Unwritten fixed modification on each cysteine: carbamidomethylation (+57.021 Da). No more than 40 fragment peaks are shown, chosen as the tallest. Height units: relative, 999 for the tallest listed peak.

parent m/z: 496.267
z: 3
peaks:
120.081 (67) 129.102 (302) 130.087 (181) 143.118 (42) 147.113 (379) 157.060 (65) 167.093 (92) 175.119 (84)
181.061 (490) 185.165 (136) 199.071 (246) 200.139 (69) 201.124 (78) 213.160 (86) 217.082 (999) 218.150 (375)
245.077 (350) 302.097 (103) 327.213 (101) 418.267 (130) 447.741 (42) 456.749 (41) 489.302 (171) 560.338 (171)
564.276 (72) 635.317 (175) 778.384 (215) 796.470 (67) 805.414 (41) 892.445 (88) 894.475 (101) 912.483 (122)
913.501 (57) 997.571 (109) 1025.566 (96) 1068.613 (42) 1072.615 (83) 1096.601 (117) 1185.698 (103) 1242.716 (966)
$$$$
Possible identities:
* DEGIRPGTTAASLAK (prob. 0.99)
PTMs: none
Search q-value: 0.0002
Protein: 3-ketoacyl-CoA thiolase (BJF96_g5580, A0A2J8C2M8)
Protein positions: 235-249
Protein's organism: Verticillium dahliae
Observed mass: 1485.779 Da
Order not shown by the fragments: D1-E2, R5-T9, S12-L13
What each peak is:
y1-H2O 129.102
y1-NH3 130.087
y1 147.113
y2-H2O 200.139
y2-NH3 201.124
a2 217.082
y2 218.150
b2 245.077
b3 302.097
int GIR 327.213
y4 418.267
y5 489.302
y6 560.338
b13^2 635.317
y11 1072.615
y12 1185.698
y13 1242.716

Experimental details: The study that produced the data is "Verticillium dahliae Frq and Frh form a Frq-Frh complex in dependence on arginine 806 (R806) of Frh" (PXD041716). This sample is of Verticillium dahliae JR2 origin. Experimental condition: strain: JR2; material: mycelium; medium: simulated xylem medium; time: 2 days; extract: GFP pull-down eluate. Proteolysis was carried out with trypsin. Source instrument: Q Exactive HF. Where isotope peaks gave a fragment's charge, it was converted to its singly charged m/z.